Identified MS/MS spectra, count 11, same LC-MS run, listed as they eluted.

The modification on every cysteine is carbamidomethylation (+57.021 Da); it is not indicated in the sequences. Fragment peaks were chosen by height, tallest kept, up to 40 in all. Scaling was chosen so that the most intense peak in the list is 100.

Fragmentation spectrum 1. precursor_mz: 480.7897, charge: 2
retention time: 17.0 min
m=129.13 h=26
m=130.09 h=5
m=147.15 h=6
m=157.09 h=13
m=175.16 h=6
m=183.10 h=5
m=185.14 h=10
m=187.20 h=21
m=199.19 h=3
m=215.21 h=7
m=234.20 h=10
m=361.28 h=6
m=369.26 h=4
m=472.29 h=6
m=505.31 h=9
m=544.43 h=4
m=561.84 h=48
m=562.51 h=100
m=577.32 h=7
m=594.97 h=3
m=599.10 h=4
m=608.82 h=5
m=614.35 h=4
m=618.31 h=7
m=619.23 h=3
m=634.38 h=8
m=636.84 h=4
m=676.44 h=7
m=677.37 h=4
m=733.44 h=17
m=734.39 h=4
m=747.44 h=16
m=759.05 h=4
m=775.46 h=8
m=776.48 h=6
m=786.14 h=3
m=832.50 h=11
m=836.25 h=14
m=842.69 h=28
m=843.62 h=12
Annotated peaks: y1 +K 147.15 | y2 +S 234.20 | y5 +TGI 505.31 | y7 +DI 733.44 | y8 +V 832.50 | b6 614.35 | y1-H2O 129.13 | y7 isotope 734.39
Call: KVDITGISK (prob. 0.90)
Matched intensity: 18%
Measured neutral mass: 959.565 Da

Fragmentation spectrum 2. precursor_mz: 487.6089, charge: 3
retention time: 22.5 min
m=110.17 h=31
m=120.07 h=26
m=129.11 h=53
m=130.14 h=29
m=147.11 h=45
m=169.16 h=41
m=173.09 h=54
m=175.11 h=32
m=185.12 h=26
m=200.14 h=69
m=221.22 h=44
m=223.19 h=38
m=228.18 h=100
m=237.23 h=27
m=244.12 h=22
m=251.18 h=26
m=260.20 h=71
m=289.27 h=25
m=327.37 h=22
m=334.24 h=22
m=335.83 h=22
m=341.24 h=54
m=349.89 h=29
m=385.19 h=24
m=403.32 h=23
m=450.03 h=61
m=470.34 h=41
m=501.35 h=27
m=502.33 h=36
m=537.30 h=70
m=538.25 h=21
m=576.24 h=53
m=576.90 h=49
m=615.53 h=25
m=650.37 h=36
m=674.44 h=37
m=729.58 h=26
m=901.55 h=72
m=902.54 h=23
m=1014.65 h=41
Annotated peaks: y1 +R 175.11 | y4 +NTF 537.30 | y5 +I 650.37 | y7 +NH 901.55 | y8 +I 1014.65 | y9++ +H 576.24 | y11+++ +PV 450.03 | b6 or y11++ 674.44 | imm H 110.17 | imm F 120.07 | y4 isotope 538.25 | y7 isotope 902.54
Call: IPVHINHINTFR (prob. 0.99)
Matched intensity: 32%
Measured neutral mass: 1459.805 Da

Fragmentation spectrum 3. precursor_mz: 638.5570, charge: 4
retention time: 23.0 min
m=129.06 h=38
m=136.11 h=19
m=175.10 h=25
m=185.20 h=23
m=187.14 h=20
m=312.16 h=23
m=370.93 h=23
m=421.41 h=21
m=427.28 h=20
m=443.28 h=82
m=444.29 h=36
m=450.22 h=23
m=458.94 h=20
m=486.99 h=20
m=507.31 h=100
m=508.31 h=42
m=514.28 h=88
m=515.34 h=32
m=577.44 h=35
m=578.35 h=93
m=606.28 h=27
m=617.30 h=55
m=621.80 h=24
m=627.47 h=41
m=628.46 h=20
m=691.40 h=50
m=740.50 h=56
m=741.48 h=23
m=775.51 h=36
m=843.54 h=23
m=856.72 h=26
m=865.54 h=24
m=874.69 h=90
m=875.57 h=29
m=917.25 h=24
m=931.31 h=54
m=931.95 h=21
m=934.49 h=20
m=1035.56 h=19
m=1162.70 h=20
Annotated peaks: y1 +R 175.10 | y4 +GAM[Oxidation] 450.22 | y5 +G 507.31 | y6 +A 578.35 | y7 +I 691.40 | b8 740.50 | b8++ 370.93 | b11 +FM[Oxidation]K 1162.70 | b18++ 874.69 | b19++ +I 931.31 | y9-H2O 843.54 | b18-H2O++ 865.54 | y5 isotope 508.31 | b8 isotope 741.48
Call: GSHTGSNVFM[Oxidation]KPASDGTGIIAGGAM[Oxidation]R (prob. 0.90)
Matched intensity: 44%
Measured neutral mass: 2550.199 Da

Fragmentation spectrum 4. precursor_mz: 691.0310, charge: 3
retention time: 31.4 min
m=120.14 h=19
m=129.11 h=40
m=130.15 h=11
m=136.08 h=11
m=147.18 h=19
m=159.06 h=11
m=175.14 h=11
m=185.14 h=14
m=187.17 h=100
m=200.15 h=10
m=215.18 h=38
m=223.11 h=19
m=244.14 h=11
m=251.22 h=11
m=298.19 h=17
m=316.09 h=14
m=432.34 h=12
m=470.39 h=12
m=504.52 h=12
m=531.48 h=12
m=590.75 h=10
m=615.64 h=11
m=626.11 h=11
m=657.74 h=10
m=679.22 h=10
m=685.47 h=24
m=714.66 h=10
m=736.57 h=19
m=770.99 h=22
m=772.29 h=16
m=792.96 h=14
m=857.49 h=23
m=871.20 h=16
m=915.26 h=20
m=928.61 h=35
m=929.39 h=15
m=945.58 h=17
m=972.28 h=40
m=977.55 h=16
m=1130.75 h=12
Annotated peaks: y1 +R 175.14 | y11++ 657.74 | y13++ +SA 736.57 | y14++ +I 792.96 | y16++ +DE 915.26 | y17++ +N 972.28 | b4++ 244.14 | a2 215.18 | b8 or y15++ 857.49
Call: KNDEISAVVLQVDAERER (prob. 0.90)
Matched intensity: 25%
Measured neutral mass: 2070.071 Da

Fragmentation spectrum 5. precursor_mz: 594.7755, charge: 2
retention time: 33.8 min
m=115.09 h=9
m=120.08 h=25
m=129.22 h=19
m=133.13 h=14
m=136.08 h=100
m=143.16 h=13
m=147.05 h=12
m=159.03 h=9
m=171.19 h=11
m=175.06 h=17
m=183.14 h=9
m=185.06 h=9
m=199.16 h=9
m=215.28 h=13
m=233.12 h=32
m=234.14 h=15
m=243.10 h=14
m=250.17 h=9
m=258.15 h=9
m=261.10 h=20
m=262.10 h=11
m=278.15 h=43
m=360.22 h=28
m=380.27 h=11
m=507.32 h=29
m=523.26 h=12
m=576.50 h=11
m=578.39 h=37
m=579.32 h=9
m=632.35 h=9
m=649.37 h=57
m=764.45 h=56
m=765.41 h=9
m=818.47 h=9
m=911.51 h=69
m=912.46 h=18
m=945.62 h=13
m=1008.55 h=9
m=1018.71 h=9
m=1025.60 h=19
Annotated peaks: y1 +R 175.06 | y4 +GGA 360.22 | y5 +F 507.32 | y6 +A 578.39 | y7 +A 649.37 | y8 +D 764.45 | y9 +F 911.51 | y10 +N 1025.60 | b2 +YN 278.15 | y7-NH3 632.35 | y10-NH3 1008.55 | b2-NH3 261.10 | b4-NH3 523.26 | a2 250.17 | imm F 120.08 | y6 isotope 579.32 | y8 isotope 765.41 | y9 isotope 912.46
Call: YNFDAAFGGAR (prob. 0.99)
Matched intensity: 57%
Measured neutral mass: 1187.536 Da

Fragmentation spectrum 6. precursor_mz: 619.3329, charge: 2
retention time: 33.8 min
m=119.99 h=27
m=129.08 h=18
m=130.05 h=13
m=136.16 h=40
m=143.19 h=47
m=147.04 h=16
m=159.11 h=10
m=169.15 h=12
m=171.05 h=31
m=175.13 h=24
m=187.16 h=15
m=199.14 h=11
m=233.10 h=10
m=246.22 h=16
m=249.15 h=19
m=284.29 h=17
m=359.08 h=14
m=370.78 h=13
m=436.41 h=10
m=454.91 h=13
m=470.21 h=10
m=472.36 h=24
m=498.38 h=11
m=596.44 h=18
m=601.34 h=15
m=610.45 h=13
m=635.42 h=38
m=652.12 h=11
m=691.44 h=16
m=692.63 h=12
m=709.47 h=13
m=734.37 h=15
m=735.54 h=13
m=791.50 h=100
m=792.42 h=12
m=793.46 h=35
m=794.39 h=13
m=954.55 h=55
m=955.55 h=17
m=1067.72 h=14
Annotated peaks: y1 +R 175.13 | y2 +A 246.22 | y4 +PE 472.36 | y5 +Y 635.42 | y6 +V 734.37 | y7 +G 791.50 | y8 +Y 954.55 | y9 +L 1067.72 | b2 +GI 171.05 | b3 +L 284.29 | a2 143.19 | p-H2O++ 610.45 | imm Y 136.16 | y7 isotope 792.42 | y8 isotope 955.55
Call: GILYGVYPEAR (prob. 0.99)
Matched intensity: 56%
Measured neutral mass: 1236.651 Da

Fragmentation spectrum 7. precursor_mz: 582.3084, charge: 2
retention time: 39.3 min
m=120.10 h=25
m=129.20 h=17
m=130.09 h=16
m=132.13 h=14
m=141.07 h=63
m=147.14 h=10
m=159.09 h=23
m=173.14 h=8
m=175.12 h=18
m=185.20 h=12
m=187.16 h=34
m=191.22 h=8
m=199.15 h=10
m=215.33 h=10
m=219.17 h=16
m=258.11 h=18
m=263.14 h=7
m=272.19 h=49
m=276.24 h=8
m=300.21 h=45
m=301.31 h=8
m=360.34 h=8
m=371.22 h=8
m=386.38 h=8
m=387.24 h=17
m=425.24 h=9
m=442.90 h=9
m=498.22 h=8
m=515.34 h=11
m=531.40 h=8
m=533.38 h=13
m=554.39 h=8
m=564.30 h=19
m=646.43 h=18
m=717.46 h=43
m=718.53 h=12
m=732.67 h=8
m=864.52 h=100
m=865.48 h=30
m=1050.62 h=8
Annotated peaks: y1 +K 147.14 | y2 +E 276.24 | y4 +EQ 533.38 | y5 +I 646.43 | y6 +A 717.46 | y7 +F 864.52 | y8 +W 1050.62 | b2 +LW 300.21 | y1-H2O 129.20 | y3-H2O 386.38 | y3-NH3 387.24 | y4-H2O 515.34 | a2 272.19 | imm F 120.10 | imm W 159.09 | y6 isotope 718.53 | y7 isotope 865.48
Call: LWFAIEQEK (prob. 0.99)
Matched intensity: 57%
Measured neutral mass: 1162.602 Da

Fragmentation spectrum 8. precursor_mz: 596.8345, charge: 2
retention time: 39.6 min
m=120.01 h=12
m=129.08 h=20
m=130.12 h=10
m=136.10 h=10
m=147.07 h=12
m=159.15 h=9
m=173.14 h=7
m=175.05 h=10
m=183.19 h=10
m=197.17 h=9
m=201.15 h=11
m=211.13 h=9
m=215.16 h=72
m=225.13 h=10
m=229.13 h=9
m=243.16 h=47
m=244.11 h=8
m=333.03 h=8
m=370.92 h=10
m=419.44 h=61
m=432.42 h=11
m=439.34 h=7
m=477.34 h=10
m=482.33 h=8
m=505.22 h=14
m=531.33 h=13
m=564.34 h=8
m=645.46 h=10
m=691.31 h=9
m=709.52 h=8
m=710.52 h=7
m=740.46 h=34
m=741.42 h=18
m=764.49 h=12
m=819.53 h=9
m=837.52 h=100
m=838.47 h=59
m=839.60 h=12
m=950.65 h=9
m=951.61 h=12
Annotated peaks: y1 +K 147.07 | y3 +SV 333.03 | y6 +PYF 740.46 | y6++ 370.92 | y7 +P 837.52 | y7++ 419.44 | y8 +I 950.65 | b2 +EI 243.16 | y1-H2O 129.08 | y2-NH3 229.13 | y7-H2O 819.53 | b2-H2O 225.13 | a2 215.16 | imm F 120.01 | imm Y 136.10 | y6 isotope 741.42 | y7 isotope 838.47
Call: EIIPPYFSVK (prob. 0.99)
Matched intensity: 69%
Measured neutral mass: 1191.654 Da

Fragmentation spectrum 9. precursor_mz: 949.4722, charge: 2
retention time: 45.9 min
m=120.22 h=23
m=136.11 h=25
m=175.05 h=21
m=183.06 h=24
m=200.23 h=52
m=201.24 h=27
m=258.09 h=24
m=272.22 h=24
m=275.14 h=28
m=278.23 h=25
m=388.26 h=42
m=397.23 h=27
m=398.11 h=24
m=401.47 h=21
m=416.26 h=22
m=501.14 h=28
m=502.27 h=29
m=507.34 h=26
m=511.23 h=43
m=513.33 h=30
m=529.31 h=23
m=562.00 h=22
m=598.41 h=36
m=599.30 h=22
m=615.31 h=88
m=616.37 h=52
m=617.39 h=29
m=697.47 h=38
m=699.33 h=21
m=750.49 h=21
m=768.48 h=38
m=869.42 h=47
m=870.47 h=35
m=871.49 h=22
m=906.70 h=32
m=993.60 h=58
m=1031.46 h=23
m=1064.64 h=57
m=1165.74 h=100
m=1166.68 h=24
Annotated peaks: y3 +LLR 401.47 | y6 +FSD 750.49 | y8 +GV 906.70 | y9 +S 993.60 | y10 +A 1064.64 | y11 +T 1165.74 | b3 +GYG 278.23 | b5-H2O 388.26 | b6-H2O 502.27 | b12-H2O 1031.46 | imm F 120.22 | imm Y 136.11 | y11 isotope 1166.68
Call: GYGAGNNVTASGVFSDLLR (prob. 0.90)
Matched intensity: 36%
Measured neutral mass: 1896.930 Da

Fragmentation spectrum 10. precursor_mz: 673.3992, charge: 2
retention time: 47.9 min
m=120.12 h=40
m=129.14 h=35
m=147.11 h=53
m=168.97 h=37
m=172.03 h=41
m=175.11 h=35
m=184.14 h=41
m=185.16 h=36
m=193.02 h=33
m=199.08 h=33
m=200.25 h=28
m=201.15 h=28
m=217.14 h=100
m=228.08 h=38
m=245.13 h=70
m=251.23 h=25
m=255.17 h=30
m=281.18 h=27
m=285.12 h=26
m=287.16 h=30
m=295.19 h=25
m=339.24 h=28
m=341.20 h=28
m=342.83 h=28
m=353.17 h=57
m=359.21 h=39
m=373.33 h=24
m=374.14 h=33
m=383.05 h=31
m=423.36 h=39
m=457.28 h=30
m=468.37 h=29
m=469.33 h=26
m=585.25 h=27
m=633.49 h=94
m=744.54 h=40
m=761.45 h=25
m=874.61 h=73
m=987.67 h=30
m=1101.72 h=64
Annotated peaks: y1 +K 147.11 | y3 +YL 423.36 | y5 +PI 633.49 | y6 +Q 761.45 | y7 +L 874.61 | y8 +L 987.67 | y9 +N 1101.72 | b2 +ML 245.13 | b3 +N 359.21 | b5 +LL 585.25 | y1-H2O 129.14 | b3-H2O 341.20 | a2 217.14
Call: MLNLLQPIYLK (prob. 0.99)
Matched intensity: 43%
Measured neutral mass: 1344.784 Da

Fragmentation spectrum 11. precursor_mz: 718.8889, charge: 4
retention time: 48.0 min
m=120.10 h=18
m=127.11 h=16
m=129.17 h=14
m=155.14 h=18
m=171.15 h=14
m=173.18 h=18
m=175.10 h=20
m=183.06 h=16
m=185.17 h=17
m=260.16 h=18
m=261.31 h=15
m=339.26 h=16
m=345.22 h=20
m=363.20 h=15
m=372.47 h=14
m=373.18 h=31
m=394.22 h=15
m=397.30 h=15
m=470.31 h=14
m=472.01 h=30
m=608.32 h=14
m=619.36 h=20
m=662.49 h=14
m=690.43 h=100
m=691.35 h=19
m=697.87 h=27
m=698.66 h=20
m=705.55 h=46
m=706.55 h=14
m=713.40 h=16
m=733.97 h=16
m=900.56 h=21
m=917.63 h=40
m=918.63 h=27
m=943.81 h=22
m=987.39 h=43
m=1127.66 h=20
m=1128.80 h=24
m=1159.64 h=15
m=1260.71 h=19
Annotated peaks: y5 608.32 | y6 +P 705.55 | y8 +PD 917.63 | y11 +EDV 1260.71 | y17++ 943.81 | y18++ +S 987.39 | y21++ +APL 1127.66 | b5 619.36 | b6 +A 690.43 | b7++ +P 394.22 | b8 +L 900.56 | b11 +SGD 1159.64 | y1-H2O 129.17 | y3-NH3 345.22 | imm F 120.10 | b6 isotope 691.35 | y6 isotope 706.55 | y8 isotope 918.63
Call: KTEIFAPLSGDIINIEDVPDPVFSKK (prob. 0.90)
Matched intensity: 55%
Measured neutral mass: 2871.526 Da

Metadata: Organism: Buchnera aphidicola str. APS (Acyrthosiphon pisum). Buchnera cells isolated from pea aphids, lysed (lysozyme, EDTA, Triton, DNase), pH 10, 5000g spins, 30,000g pellet in TET buffer; SDS-PAGE bands excised; C18 nanoLC-MS/MS on Orbitrap Fusion, HCD; SEQUEST/Proteome Discoverer. Conditions of this sample: strain: APS (symbiont of Acyrthosiphon pisum); material: Buchnera cells isolated from pea aphids; host: Acyrthosiphon pisum line LSR1, 4th instar. Protein digestion was performed with trypsin. Run on Orbitrap Fusion. The fragment scans are low resolution (about ±0.5 m/z).